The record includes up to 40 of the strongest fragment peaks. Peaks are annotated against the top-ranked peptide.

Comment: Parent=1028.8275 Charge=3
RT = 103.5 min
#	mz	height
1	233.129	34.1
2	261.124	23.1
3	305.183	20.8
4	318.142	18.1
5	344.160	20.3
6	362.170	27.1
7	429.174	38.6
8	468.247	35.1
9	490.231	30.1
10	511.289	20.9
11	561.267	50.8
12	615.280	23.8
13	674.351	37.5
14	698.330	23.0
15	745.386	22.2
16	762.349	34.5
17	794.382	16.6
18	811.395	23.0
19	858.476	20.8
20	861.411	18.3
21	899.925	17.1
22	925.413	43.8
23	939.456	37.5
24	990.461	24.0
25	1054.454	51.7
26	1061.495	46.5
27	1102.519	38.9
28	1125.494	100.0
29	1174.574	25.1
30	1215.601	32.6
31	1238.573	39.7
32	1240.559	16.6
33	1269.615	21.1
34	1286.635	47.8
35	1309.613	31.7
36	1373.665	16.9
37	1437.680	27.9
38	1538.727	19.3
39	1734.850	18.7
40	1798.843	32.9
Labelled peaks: 233.129 [int(PY-28)], 261.124 [int(PY)], 305.183 [y3], 344.160 [int(PYT-18)], 362.170 [int(PYT)], 429.174 [b4], 468.247 [y4], 490.231 [int(PYTGA)], 511.289 [int(PATLQ)], 561.267 [int(PYTGAA)], 615.280 [y5], 674.351 [int(PATLQY)], 762.349 [y6], 811.395 [b8], 861.411 [y7-64], 899.925 [y16(2+)], 925.413 [y7], 939.456 [b9], 990.461 [y8-64], 1054.454 [y8], 1061.495 [y9-64], 1102.519 [b10], 1125.494 [y9], 1174.574 [y10-64], 1215.601 [b11], 1238.573 [y10], 1269.615 [b12-17], 1286.635 [b12], 1309.613 [y11], 1437.680 [y13], 1538.727 [y14], 1734.850 [y16-64], 1798.843 [y16]
Interpretation: NADQPATLQYIAPYTGAAIAEYFM(ox)YTGK
Confidence: very strong, 99%
Formula: C141H206N32O44S | Calculated monoisotopic mass: 3083.4586 Da | Mass error: +0.7 ppm | Bond coverage: 17 of 27 | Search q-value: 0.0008 | Source protein: ATP synthase subunit alpha, chloroplastic (atpA, D1J797) | Position in protein: 226-253 | Protein's organism: Ectocarpus siliculosus | Cleavage: one end was not made by the enzyme | Residues whose order the peaks leave open: N1-Q4, P5-L8, P13-Y14, G16-A17, T26-K28

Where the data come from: The biological source of the sample is Ectocarpus siliculosus. Experimental condition: strain: Ec32; material: histones from isolated nuclei; extract: acid-extracted histones, SDS-PAGE gel band, protease digest. Peptides were generated by digestion with trypsin. Spectra were acquired by HCD fragmentation; the instrument was Q Exactive HF-X.